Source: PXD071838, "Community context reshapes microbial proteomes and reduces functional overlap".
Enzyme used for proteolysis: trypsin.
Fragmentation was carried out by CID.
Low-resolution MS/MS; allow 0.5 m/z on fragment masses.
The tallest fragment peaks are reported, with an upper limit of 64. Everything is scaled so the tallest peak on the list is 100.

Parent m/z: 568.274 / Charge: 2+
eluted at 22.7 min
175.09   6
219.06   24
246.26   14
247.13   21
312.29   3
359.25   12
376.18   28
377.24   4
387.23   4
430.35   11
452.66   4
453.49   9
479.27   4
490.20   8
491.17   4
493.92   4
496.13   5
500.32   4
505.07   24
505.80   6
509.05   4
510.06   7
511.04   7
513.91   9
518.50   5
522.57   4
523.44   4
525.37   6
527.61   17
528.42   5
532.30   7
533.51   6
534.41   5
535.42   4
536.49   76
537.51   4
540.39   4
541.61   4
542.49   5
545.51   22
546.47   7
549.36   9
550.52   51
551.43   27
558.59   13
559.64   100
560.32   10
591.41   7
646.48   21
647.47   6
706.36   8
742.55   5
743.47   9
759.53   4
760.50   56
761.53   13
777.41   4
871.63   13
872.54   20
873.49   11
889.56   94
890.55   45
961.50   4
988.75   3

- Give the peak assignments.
  175.09 -> y1 +R, 246.26 -> y2 +A, 359.25 -> y3 +I, 430.35 -> y4 +A, 545.51 -> y5 +D, 646.48 -> y6 +T, 760.50 -> y7 +N, 889.56 -> y8 +E, 988.75 -> y9 +V, 247.13 -> b2 +M[Oxidation]V, 376.18 -> b3 +E, 490.20 -> b4 +N, 591.41 -> b5 +T, 706.36 -> b6 +D, 777.41 -> b7 +A, 961.50 -> b9 +IA, 742.55 -> y7-H2O, 743.47 -> y7-NH3, 759.53 -> b7-H2O, 219.06 -> a2, 872.54 -> b8-H2O or y8-NH3, 559.64 -> p-H2O++, 377.24 -> b3 isotope, 546.47 -> y5 isotope, 647.47 -> y6 isotope, 761.53 -> y7 isotope

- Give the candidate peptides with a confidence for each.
  - M[Oxidation]VENTDAIAR [0.99]

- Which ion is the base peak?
  m/z 559.64: p-H2O++, the whole peptide after loss of water.